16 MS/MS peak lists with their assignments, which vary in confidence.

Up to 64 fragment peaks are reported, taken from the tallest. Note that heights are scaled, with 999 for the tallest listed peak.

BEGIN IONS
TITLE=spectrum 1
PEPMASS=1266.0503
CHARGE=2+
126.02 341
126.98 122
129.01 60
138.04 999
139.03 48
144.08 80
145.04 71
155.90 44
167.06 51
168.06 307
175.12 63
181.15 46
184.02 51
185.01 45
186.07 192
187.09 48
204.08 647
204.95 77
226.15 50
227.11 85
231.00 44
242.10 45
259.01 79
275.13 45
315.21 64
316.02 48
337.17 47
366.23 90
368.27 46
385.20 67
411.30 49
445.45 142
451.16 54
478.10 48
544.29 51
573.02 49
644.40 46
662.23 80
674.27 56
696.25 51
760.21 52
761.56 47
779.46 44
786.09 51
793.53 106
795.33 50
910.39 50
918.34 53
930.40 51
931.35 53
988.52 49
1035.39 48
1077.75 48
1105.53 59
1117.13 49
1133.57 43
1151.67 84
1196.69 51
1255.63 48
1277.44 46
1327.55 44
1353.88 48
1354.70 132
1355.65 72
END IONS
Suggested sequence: unassigned

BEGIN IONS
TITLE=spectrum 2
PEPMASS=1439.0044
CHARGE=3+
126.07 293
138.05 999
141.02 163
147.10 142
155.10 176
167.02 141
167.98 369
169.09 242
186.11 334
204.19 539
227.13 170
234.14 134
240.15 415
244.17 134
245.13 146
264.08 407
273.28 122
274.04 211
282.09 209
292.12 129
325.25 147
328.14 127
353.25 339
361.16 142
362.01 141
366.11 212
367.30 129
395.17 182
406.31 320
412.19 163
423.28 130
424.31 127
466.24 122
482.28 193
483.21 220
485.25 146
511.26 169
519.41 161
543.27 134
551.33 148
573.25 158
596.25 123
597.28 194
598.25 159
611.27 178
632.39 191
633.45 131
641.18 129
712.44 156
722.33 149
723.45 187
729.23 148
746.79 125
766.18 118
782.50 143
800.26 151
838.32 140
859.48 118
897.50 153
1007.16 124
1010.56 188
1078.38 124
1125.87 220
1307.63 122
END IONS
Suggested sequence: no reliable match

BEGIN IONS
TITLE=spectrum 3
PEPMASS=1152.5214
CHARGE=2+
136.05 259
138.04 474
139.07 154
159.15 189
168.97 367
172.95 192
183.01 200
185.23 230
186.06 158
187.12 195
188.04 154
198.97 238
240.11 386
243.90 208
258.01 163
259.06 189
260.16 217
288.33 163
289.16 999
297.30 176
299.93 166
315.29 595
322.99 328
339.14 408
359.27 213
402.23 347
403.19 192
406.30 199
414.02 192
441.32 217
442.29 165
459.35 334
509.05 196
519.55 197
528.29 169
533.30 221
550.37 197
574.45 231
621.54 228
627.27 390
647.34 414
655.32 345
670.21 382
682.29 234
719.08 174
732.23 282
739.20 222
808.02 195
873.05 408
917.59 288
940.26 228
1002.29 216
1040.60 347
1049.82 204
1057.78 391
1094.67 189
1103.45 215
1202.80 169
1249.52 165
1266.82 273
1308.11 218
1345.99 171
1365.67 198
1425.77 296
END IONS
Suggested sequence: no peptide assigned

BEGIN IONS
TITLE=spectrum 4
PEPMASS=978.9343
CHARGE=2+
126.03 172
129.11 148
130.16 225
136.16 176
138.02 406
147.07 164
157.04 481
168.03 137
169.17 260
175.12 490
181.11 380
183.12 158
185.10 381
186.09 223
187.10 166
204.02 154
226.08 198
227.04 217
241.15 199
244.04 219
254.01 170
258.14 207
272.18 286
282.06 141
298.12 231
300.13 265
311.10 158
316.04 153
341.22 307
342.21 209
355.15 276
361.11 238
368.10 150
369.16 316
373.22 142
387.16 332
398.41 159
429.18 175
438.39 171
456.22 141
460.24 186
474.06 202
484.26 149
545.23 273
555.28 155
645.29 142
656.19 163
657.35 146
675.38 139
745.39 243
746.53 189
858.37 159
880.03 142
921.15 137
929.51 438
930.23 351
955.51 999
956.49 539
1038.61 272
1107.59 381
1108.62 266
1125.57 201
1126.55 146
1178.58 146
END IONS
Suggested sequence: no peptide assigned

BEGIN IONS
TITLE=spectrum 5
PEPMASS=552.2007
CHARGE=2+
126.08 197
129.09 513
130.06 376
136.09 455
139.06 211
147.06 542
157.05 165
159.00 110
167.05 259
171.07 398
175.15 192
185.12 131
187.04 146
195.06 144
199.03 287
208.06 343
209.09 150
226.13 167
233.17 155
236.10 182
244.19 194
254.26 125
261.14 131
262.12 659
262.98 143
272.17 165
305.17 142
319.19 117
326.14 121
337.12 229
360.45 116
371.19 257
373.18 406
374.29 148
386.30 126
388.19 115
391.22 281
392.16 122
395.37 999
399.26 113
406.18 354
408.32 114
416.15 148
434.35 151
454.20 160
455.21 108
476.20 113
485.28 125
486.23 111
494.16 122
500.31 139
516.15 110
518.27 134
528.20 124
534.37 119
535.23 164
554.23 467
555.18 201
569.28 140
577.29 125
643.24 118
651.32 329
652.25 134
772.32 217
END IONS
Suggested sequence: no peptide assigned

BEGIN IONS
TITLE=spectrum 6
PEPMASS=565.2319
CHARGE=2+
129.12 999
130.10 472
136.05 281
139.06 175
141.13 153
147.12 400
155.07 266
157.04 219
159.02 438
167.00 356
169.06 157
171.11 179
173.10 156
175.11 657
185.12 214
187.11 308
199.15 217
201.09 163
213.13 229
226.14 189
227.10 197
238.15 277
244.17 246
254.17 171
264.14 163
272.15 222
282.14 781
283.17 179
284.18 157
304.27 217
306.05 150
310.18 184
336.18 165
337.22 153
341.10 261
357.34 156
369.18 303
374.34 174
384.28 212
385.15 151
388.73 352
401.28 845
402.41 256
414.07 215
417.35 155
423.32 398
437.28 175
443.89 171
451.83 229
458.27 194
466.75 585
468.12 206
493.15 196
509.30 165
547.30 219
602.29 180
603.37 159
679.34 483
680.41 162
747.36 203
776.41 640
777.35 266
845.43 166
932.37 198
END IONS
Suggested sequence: VSS(+79.97)PDYPER
Confidence: confident, 98%
Lower-ranked matches: none
Assignments: 136.05 = imm. Y; 159.02 = a2; 169.06 = b2-H2O; 175.11 = y1; 187.11 = b2; 304.27 = y2; 336.18 = b3-H2O; 388.73 = y6++; 401.28 = y3; 402.41 = y3 isotope; 423.32 = y7-H3PO4++; 466.75 = y8-H3PO4++; 547.30 = y4-NH3; 679.34 = y5; 680.41 = y5 isotope; 776.41 = y6; 777.35 = y6 isotope; 845.43 = y7-H3PO4; 932.37 = y8-H3PO4

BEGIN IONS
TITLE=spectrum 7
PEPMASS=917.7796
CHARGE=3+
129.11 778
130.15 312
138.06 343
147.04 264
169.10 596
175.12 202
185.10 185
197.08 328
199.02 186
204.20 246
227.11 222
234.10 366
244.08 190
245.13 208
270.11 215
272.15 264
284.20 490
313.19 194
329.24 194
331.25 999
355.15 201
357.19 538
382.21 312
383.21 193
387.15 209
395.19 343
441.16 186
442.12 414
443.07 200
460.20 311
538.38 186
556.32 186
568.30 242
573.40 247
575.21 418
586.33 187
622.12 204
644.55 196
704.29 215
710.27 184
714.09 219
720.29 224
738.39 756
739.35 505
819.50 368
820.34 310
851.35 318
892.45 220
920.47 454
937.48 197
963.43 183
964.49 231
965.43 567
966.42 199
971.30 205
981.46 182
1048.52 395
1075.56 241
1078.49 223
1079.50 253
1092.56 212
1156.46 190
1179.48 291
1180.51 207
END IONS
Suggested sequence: VTRPNTS(+79.97)PEKPVSVTINFEDEPSK
Confidence: likely, 65%
Lower-ranked matches: VTRPNT(+79.97)SPEKPVSVTINFEDEPSK, unlikely, 30%
These differ only in where the modification sits.
Assignments for the leading candidate: 129.11 = y1-H2O; 147.04 = y1; 234.10 = y2; 313.19 = y3-H2O; 329.24 = a3; 331.25 = y3; 357.19 = b3; 460.20 = y4; 568.30 = b5; 575.21 = y5; 704.29 = y6; 738.39 = b7-H3PO4 or b14-H3PO4++; 851.35 = y7; 964.49 = b9-H3PO4; 965.43 = y8; 966.42 = y8 isotope; 1078.49 = y9; 1092.56 = b10-H3PO4 or y19++; 1179.48 = y10; 1180.51 = y10 isotope

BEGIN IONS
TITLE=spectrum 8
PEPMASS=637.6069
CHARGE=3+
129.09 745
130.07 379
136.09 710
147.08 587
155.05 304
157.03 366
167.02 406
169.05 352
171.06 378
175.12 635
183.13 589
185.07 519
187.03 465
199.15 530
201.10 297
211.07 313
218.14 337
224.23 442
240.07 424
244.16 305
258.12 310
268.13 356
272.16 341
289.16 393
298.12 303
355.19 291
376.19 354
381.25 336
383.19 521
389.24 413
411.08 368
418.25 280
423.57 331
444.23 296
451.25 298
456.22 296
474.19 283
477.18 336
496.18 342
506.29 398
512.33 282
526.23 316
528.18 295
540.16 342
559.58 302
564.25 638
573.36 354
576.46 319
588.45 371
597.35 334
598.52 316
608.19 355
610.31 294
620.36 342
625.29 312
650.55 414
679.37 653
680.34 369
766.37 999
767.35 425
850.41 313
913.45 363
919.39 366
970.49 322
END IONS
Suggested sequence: ESS(+79.97)PLYSPGFSDSTSAAK
Confidence: possible, 45%
Lower-ranked matches: ESSPLYS(+79.97)PGFSDSTSAAK, unlikely, 35%; ES(+79.97)SPLYSPGFSDSTSAAK, unlikely, 20%
These differ only in where the modification sits.
Assignments for the leading candidate: 129.09 = y1-H2O; 136.09 = imm. Y; 147.08 = y1; 201.10 = y2-NH3; 218.14 = y2; 289.16 = y3; 376.19 = y4; 477.18 = y5; 496.18 = b5-H3PO4; 564.25 = y6; 573.36 = b10++; 625.29 = b12-H3PO4++; 679.37 = y7; 680.34 = y7 isotope; 766.37 = y8; 767.35 = y8 isotope; 913.45 = y9; 970.49 = y10

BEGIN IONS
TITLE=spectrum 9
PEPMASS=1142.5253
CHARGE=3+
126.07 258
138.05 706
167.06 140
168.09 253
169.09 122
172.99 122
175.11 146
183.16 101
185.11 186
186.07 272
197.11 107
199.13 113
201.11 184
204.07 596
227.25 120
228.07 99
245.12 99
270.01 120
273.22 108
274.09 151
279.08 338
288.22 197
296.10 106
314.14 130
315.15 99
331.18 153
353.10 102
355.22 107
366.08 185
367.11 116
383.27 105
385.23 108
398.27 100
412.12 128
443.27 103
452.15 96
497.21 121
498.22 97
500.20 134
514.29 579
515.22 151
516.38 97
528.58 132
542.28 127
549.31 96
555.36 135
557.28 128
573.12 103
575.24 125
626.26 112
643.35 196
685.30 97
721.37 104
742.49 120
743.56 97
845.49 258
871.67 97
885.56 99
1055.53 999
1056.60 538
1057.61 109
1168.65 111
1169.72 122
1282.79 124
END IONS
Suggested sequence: no confident match

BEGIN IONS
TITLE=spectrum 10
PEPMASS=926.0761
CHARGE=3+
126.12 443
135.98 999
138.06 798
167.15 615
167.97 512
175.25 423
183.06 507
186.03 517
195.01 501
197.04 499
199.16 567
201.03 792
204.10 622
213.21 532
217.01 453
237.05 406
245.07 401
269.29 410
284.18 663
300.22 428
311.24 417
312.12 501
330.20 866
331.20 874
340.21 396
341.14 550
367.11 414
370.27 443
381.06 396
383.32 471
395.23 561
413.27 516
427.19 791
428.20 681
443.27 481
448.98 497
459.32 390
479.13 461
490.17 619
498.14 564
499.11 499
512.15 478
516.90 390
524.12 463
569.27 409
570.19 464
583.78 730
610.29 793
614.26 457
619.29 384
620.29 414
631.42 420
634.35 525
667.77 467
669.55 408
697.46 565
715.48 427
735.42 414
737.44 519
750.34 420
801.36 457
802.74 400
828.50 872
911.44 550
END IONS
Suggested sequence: unidentified

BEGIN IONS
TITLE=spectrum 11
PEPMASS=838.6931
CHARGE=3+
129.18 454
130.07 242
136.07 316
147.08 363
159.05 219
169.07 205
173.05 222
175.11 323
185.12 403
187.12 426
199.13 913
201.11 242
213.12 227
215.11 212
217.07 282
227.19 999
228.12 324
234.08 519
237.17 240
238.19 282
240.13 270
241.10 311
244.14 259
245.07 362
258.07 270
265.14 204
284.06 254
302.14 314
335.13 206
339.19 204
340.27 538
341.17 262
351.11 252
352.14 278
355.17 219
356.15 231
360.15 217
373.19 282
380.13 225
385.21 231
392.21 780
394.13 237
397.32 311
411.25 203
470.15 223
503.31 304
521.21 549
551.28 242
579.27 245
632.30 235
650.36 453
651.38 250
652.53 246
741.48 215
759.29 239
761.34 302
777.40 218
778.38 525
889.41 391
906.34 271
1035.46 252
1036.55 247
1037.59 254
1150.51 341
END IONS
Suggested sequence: unknown

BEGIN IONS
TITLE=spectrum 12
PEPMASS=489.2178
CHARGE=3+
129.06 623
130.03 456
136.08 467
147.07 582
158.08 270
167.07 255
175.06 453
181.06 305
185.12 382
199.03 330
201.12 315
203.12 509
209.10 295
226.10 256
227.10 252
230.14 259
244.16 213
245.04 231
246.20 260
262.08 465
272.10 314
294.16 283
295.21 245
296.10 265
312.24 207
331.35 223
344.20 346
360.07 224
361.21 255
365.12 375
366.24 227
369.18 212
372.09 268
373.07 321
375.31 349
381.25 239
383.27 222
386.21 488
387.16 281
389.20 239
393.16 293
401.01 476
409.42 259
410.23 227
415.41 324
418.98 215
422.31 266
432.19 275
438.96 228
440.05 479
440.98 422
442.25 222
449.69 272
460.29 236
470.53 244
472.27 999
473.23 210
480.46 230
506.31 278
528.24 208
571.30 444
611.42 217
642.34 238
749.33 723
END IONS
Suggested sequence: no confident match

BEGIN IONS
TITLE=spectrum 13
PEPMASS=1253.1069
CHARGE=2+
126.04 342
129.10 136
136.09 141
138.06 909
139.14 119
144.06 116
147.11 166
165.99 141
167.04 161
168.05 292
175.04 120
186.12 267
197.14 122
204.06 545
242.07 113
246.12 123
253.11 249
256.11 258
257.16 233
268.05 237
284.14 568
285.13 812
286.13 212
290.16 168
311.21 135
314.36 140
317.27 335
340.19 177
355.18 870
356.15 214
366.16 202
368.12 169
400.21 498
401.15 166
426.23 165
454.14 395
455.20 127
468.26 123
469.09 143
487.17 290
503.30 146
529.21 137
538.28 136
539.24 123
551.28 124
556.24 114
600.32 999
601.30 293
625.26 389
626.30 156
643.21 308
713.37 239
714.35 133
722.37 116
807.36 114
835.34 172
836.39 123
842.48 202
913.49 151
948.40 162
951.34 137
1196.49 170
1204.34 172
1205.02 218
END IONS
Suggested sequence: FHDSSS(+79.97)PLLTSGPSVAELPWAVK
Confidence: likely, 70%
Lower-ranked matches: FHDSS(+79.97)SPLLTSGPSVAELPWAVK, unlikely, 20%
These differ only in where the modification sits.
Assignments for the leading candidate: 129.10 = y1-H2O; 147.11 = y1; 246.12 = y2; 285.13 = b2; 317.27 = y3; 400.21 = b3; 401.15 = b3 isotope; 469.09 = b4-H2O; 487.17 = b4; 503.30 = y4; 556.24 = b5-H2O; 600.32 = y5; 601.30 = y5 isotope; 643.21 = b6-H3PO4; 713.37 = y6; 714.35 = y6 isotope; 842.48 = y7; 913.49 = y8; 951.34 = b8; 1204.34 = prec-H3PO4++

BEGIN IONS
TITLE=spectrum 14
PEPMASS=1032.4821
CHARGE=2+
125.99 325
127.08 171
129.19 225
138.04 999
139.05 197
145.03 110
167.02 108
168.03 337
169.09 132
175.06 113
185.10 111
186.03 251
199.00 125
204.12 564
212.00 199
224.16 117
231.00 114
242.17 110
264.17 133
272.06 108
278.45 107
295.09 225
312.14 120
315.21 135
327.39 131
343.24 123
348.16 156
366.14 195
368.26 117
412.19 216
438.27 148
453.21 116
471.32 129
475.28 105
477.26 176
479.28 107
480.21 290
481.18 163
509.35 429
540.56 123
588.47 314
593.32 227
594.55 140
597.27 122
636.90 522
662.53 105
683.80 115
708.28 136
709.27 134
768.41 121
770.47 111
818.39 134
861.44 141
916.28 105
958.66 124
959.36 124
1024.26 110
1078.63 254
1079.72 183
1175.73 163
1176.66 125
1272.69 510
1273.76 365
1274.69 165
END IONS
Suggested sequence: no confident match

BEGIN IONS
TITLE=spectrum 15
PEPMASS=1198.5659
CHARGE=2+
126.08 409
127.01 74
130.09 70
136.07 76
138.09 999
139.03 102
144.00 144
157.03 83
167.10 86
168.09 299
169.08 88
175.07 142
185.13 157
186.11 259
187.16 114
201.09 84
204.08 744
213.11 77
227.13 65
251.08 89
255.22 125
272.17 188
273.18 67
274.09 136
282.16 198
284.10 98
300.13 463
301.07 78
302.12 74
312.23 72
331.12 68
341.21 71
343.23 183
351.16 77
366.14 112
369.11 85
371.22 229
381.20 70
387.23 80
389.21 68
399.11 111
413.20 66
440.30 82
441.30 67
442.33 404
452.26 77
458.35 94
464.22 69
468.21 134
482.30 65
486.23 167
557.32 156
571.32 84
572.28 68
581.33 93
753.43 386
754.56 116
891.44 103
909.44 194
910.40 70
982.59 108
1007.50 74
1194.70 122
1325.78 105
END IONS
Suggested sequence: no confident match

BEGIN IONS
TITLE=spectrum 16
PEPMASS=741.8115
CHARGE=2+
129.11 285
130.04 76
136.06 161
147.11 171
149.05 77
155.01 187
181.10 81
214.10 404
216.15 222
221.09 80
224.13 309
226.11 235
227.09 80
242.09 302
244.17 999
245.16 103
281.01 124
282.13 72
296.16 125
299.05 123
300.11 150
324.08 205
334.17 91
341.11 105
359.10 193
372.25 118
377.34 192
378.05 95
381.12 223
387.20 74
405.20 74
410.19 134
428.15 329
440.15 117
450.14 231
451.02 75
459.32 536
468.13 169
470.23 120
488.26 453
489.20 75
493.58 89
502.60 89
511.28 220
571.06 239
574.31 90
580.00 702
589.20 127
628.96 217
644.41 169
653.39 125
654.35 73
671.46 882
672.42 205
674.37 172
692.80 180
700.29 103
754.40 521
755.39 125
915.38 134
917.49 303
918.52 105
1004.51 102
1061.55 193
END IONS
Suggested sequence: (-17.03)-QDPGSYT(+79.97)PDSKPK
Confidence: probable, 95%
Lower-ranked matches: none
Assignments: 129.11 = y1-H2O; 136.06 = imm. Y; 147.11 = y1; 226.11 = y2-H2O; 244.17 = y2; 296.16 = a3; 324.08 = b3; 372.25 = y3; 381.12 = b4; 440.15 = a5; 450.14 = b5-H2O; 459.32 = y4; 468.13 = b5; 574.31 = y5; 580.00 = y11-H3PO4++ or y10++; 628.96 = y11++; 653.39 = y6-H2O; 671.46 = y6; 672.42 = y6 isotope; 692.80 = prec-H3PO4++; 754.40 = y7-H3PO4; 755.39 = y7-H3PO4 isotope; 917.49 = y8-H3PO4; 918.52 = y8-H3PO4 isotope; 1004.51 = y9-H3PO4; 1061.55 = y10-H3PO4

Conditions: Material from Mus musculus was analysed. The mass spectrometer used for acquisition was Orbitrap Fusion Lumos. Expect fragment mass errors of up to 0.5 m/z.